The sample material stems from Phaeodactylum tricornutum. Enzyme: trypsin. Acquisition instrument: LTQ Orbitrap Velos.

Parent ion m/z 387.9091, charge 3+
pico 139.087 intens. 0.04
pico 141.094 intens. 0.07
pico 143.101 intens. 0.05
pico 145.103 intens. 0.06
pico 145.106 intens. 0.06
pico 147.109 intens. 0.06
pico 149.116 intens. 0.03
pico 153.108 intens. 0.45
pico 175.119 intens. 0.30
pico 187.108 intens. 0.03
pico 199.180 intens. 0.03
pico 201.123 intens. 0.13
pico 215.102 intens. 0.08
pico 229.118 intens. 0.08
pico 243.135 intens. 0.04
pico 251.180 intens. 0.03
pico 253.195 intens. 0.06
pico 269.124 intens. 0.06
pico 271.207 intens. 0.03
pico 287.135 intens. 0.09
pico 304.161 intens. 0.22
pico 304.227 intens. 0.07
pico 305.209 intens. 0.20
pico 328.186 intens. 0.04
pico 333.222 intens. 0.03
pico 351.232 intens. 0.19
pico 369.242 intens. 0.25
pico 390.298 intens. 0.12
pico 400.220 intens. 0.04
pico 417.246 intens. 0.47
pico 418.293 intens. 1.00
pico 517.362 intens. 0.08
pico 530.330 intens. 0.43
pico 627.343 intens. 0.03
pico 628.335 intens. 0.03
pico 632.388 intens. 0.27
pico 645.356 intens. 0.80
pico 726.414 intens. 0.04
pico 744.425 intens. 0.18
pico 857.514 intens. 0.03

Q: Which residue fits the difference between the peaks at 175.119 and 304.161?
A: With a residue mass of 129.043, glutamate (E) matches the gap of 129.042.

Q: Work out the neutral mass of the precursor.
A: Evaluating 3 × (m/z − 1.00728) gives 1160.705 Da.

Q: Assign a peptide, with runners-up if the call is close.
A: (itraq8)-LVDLIER (confidence 0.95)

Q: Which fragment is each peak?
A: 175.119 [y1]; 304.161 [y2]; 417.246 [y3]; 530.330 [y4]; 645.356 [y5]; 744.425 [y6]; 418.293 [b1]; 517.362 [b2]; 632.388 [b3]; 287.135 [y2-NH3]; 400.220 [y3-NH3]; 627.343 [y5-H2O]; 628.335 [y5-NH3]; 726.414 [y6-H2O]; 390.298 [a1]; 187.108 [VD-CO internal]; 201.123 [DL-CO internal]; 215.102 [VD internal]; 229.118 [DL internal]; 243.135 [IE internal]; 328.186 [VDL internal]

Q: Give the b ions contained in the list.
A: b1, b2 and b3.

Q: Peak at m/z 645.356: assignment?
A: The peak at m/z 645.356 comes from y5, that is, the last 5 residues (DLIER), charge 1+.

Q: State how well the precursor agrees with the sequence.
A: Against the calculated m/z of 387.9097, the error is -1.5 ppm.

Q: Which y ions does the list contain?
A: y1, y2, y3, y4, y5 and y6.